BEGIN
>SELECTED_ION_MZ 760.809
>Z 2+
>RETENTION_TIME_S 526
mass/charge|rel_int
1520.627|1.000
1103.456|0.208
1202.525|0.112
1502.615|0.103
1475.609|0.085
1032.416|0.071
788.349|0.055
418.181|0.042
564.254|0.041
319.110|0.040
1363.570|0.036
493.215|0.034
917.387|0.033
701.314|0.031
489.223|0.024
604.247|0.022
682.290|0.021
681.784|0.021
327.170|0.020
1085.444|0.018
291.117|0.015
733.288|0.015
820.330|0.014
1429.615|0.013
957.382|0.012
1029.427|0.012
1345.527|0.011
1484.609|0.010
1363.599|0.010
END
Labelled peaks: 291.117 is a2; 319.110 is b2; 418.181 is b3; 489.223 is b4; 493.215 is y4; 564.254 is y5; 604.247 is b5; 681.784 is y12(2+); 682.290 is y12(2+) M+1; 701.314 is y6; 733.288 is b6; 788.349 is y7; 820.330 is b7; 917.387 is y8; 957.382 is b8; 1032.416 is y9; 1085.444 is b10; 1103.456 is y10; 1202.525 is y11; 1345.527 is y12-NH3; 1520.627 is prec
Best match: [Carbamidomethyl]-TC[Carbamidomethyl]VADESHAGC[Carbamidomethyl]EK
Confidence: fairly confident, 85%
Not ruled out: n/a
Intensity explained: 86%
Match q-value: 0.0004
Protein's organism: Bos taurus
Neutral mass: 1519.603 Da

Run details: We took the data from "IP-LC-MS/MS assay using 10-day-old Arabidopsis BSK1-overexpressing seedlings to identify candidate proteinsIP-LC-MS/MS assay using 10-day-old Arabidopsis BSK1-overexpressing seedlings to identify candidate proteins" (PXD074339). organism=Arabidopsis thaliana. Sample conditions: material: seedlings; time: 10 days; extract: anti-GFP immunoprecipitation. Peptides were generated by digestion with trypsin. Fragmentation: CID; instrument: timsTOF Pro.